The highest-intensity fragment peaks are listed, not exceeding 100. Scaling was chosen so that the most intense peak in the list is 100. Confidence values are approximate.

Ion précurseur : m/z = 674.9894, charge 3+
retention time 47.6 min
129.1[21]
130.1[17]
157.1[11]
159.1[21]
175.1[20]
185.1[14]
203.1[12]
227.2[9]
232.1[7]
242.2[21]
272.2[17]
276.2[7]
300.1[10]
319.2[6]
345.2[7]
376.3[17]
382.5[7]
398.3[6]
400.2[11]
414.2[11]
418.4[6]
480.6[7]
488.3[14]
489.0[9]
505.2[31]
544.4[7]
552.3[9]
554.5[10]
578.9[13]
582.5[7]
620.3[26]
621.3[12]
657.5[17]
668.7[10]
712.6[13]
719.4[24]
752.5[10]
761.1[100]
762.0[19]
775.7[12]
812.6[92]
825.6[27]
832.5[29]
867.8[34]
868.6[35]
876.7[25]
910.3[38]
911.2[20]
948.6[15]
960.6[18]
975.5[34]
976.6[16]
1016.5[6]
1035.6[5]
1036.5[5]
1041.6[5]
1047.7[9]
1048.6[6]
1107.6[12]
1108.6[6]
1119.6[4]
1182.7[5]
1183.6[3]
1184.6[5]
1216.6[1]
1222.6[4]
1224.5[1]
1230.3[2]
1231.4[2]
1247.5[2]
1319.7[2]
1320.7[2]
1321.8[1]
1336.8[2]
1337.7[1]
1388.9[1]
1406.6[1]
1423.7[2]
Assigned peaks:
* 157.1 = y1-H2O
* 159.1 = b2
* 175.1 = y1
* 232.1 = y2
* 272.2 = b3
* 319.2 = y3
* 400.2 = b4
* 488.3 = y5-NH3
* 505.2 = y5
* 554.5 = y10^2
* 620.3 = y6
* 621.3 = y6 iso1
* 712.6 = y13^2
* 719.4 = y7
* 761.1 = y14^2
* 812.6 = y15^2
* 832.5 = y8
* 876.7 = y16^2
* 960.6 = y9
* 1107.6 = y10
* 1108.6 = y10 iso1
* 1222.6 = y11
* 1319.7 = y12-NH3
* 1320.7 = y12-NH3 iso1
* 1423.7 = y13
ID: TGLQCPSNDFKLVDGESGR 99%
Mods: none | Calculated mass: 2021.9477 Da | Organism: Mus musculus | Measured neutral mass: 2021.946 Da

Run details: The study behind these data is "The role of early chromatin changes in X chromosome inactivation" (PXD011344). The sample comes from Mus musculus. enzyme=trypsin. Tandem mass spectra were obtained on Orbitrap Fusion by means of HCD fragmentation. Fragment tolerance: 0.5 m/z.